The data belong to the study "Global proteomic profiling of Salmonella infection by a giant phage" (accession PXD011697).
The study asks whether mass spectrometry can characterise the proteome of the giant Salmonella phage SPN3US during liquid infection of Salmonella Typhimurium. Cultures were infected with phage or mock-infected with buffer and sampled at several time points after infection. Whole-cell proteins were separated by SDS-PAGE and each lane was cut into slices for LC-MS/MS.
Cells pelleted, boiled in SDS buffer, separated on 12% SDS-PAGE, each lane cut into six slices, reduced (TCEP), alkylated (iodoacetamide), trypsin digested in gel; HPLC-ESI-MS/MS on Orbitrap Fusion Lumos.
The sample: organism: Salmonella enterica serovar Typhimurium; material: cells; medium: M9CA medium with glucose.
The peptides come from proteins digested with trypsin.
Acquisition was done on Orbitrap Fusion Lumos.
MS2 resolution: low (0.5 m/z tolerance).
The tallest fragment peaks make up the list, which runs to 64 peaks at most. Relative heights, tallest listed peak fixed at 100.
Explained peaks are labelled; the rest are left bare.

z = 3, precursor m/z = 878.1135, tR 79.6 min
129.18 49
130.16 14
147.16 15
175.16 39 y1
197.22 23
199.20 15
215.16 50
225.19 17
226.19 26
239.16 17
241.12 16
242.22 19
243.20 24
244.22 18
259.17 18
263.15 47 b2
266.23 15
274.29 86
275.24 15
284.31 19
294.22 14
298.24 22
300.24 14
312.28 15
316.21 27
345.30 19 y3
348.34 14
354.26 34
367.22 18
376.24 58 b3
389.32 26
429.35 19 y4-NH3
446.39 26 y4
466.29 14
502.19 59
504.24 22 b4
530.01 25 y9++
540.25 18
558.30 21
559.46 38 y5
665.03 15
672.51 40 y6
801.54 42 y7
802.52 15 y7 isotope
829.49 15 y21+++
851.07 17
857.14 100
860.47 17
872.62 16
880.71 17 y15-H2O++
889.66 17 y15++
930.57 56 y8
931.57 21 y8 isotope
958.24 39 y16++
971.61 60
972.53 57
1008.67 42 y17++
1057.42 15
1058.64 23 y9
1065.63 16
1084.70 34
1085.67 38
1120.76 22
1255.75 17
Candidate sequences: {"M[+15.9949]DIQITHQVTEFDKEELLTGLR": 0.99}
Mods: oxidation on M1
Formula: C114H186N30O39S
Error: -1.0 ppm
Share of listed intensity explained: 35%
Bond coverage: 15 of 21
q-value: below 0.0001
Neutral mass: 2631.319 Da